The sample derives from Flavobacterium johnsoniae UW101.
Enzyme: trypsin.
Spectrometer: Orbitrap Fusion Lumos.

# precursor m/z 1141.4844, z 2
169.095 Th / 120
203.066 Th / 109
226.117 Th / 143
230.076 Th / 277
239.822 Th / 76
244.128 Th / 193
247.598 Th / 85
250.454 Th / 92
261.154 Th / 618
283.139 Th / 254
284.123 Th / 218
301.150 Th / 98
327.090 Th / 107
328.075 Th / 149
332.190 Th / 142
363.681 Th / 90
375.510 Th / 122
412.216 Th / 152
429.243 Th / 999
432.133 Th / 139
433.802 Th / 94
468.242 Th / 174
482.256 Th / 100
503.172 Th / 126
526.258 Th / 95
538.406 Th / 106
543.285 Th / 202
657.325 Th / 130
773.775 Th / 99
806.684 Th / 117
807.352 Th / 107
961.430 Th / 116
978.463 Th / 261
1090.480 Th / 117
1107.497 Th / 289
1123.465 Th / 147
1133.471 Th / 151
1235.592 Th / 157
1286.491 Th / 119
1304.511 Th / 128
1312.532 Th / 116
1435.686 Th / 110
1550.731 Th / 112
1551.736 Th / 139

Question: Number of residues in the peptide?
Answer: Length: 21 residues.

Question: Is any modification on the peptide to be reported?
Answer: Negative.

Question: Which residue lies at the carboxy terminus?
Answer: Lysine (K).

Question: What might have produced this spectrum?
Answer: NDDSGQDDSLKESSFNNPANK (confidence 99%)

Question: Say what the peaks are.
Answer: 261.154: y2, 332.190: y3, 429.243: y4, 543.285: y5, 657.325: y6, 978.463: y9, 1107.497: y10, 1235.592: y11, 1550.731: y14, 230.076: b2, 432.133: b4, 1304.511: b12, 244.128: y2-NH3, 412.216: y4-NH3, 526.258: y5-NH3, 961.430: y9-NH3, 1090.480: y10-NH3, 327.090: b3-H2O, 328.075: b3-NH3, 169.095: int PA, 203.066: int DS, 283.139: int NPA, 1551.736: y14 isotope

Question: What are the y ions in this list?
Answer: y2, y3, y4, y5, y6, y9, y10, y11 and y14.

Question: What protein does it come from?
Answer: ATPase AAA-2 domain protein (Fjoh_2583, A5FGR7), residues 163 to 183.

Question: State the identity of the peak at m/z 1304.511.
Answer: The ion b12 gives the peak at m/z 1304.511; it corresponds to the first 12 residues (NDDSGQDDSLKE), charge 1+.

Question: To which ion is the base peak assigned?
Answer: m/z 429.243 is assigned as y4, that is, the last 4 residues (PANK), charge 1+.